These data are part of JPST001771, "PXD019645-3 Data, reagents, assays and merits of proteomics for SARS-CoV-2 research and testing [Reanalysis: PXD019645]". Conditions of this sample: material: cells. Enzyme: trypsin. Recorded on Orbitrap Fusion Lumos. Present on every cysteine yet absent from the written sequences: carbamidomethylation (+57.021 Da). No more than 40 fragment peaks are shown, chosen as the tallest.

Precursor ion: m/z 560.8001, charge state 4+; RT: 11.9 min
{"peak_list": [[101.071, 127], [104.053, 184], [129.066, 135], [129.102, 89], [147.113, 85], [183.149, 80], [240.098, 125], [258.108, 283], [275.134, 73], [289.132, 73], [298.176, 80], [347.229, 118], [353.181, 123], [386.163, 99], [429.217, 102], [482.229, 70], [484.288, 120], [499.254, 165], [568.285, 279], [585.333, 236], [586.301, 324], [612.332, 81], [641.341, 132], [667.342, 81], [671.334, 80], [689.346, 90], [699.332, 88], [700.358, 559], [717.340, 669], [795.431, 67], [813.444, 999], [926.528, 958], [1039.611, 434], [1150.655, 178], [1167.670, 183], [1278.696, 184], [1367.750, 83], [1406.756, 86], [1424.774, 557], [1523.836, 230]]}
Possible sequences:
#1 CKPISMVGAEQLLLDTHSLK | 0.99
Calculated mass: 2239.1705 Da; Bonds covered: 14 of 19; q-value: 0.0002; Measured neutral mass: 2239.171 Da; Order not shown by the fragments: C1-K2, P3-S5, A9-E10, S18-L19
Peaks accounted for: 813.444 -> y7, 926.528 -> y8, 717.340 -> b6, 700.358 -> y6, 1424.774 -> y13, 1039.611 -> y9, 586.301 -> b5, 258.108 -> int EQ, 568.285 -> b5-H2O, 585.333 -> y5, 1523.836 -> y14, 1278.696 -> y11-H2O, 104.053 -> imm. M, 1167.670 -> y10, 129.066 -> int GA, 101.071 -> imm. Q, 240.098 -> int EQ-H2O, 484.288 -> y4, 347.229 -> y3, 429.217 -> int PISM, 386.163 -> int GAEQ, 689.346 -> a6, 129.102 -> y1-H2O, 699.332 -> b6-H2O, 1406.756 -> y13-H2O, 147.113 -> y1, 1367.750 -> y12, 298.176 -> int PIS, 289.132 -> b2, 795.431 -> y7-H2O